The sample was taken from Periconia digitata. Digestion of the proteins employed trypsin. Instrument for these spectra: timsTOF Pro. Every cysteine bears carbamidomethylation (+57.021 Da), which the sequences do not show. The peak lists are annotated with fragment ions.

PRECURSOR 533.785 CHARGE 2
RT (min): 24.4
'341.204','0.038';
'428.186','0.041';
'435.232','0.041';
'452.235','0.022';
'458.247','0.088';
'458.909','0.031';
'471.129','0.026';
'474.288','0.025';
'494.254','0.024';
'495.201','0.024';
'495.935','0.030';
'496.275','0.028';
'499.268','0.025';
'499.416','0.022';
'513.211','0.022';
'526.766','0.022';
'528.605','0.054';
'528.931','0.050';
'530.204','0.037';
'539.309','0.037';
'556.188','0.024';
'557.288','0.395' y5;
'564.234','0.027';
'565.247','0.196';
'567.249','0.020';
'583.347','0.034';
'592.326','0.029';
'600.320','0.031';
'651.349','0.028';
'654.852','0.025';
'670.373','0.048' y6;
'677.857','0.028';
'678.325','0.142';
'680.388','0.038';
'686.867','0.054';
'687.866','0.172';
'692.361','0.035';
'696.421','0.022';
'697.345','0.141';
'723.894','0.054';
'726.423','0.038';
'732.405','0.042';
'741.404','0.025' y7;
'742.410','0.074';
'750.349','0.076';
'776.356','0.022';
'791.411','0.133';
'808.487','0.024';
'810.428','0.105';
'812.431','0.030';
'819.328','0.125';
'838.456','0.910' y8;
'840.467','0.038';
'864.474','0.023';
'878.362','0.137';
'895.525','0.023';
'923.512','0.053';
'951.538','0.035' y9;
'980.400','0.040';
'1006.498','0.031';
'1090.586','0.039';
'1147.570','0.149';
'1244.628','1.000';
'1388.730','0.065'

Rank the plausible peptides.
- DLPALPPSEK (prob. 98%)

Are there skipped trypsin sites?
No missed cleavages.

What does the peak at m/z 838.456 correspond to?
The ion y8 accounts for m/z 838.456: the last 8 residues (PALPPSEK), charge 1+.

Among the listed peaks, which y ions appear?
y5, y6, y7, y8 and y9.

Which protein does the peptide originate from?
Meiotically up-regulated protein Msb1/Mug8 domain-containing protein (PDIGIT_LOCUS4572, A0A9W4UC31), residues 689 to 698.